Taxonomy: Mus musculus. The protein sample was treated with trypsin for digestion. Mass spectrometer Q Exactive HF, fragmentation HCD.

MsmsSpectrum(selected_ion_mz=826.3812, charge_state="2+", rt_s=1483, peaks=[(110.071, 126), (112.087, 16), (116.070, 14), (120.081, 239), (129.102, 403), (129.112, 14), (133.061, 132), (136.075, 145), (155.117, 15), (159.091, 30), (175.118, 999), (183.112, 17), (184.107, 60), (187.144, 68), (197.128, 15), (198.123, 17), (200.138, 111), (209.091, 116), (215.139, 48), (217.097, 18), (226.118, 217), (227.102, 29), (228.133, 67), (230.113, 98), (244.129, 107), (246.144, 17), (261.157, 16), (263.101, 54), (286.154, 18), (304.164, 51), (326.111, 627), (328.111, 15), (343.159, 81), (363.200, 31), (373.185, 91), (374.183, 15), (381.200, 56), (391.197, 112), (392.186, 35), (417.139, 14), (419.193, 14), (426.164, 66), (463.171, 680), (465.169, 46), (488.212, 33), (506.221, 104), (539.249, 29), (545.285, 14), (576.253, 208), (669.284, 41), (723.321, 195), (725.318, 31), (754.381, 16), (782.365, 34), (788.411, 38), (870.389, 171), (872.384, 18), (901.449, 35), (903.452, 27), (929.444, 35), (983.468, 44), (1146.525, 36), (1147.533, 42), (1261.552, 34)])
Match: DKFDYLFFIHC(+47.98)R
Confidence: high, 90%
Other candidates: none close
Mods: trioxidation on C11
Molecular formula: C77H106N18O21S
Theoretical neutral mass: 1650.7501 Da
Source protein: NACHT, LRR and PYD domains-containing protein 3 (Nlrp3, Q8R4B8)
Protein positions: 247-258
Precursor neutral mass: 1650.748 Da
Order taken from the database: D1-K2
Peak identities: 110.071 is immonium H, 112.087 is immonium R-NH3, 120.081 is immonium F, 129.112 is immonium R, 136.075 is immonium Y, 175.118 is y1, 226.118 is b2-H2O, 227.102 is b2-NH3, 244.129 is b2, 261.157 is int(LF), 263.101 is int(FD), 326.111 is y2, 363.200 is a3, 373.185 is b3-H2O, 391.197 is b3, 426.164 is int(FDY), 463.171 is y3, 488.212 is b4-H2O, 506.221 is b4, 539.249 is int(FDYL), 545.285 is int(FFIH), 576.253 is y4, 669.284 is b5, 723.321 is y5, 782.365 is b6, 870.389 is y6, 929.444 is b7, 983.468 is y7, 1146.525 is y8, 1147.533 is y8 iso1, 1261.552 is y9